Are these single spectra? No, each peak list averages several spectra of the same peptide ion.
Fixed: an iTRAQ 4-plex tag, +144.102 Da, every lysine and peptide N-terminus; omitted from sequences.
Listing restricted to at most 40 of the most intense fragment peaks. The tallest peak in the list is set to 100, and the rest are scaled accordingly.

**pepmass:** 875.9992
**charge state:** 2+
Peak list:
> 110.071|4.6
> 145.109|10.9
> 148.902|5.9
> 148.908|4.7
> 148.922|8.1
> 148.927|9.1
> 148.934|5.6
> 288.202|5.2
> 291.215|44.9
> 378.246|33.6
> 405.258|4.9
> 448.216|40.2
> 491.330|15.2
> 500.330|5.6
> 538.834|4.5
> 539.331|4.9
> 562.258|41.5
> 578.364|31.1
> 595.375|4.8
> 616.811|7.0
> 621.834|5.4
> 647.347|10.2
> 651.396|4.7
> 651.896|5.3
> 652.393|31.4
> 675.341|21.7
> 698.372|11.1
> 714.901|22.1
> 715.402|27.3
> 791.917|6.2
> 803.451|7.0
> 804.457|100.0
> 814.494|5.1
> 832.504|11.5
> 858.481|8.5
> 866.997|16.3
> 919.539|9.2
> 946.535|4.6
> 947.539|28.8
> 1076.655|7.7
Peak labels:
- 145.109: cleaved tag
- 291.215: y1
- 378.246: y2
- 448.216: b3
- 491.330: y3
- 500.330: internal-NIK
- 538.834: y7++
- 539.331: y7++ 13C
- 562.258: b4
- 578.364: y4
- 595.375: y8++
- 621.834: b9-H2O++
- 647.347: a5
- 652.393: y9++
- 675.341: b5
- 804.457: y6
- 866.997: parent-H2O++
- 919.539: a6
- 947.539: b6
- 1076.655: y7
Peptide: TSDNIKPESLSK
Assignment confidence: 0.99
Modifications: only the fixed ones
Molecular formula: C67[13C]9H131N18[15N]3O25
Bond coverage: 8 of 11
Order taken from the database: T1-D3, P7-E8

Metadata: The origin of the sample is Plasmodium falciparum. Fragmentation technique: HCD.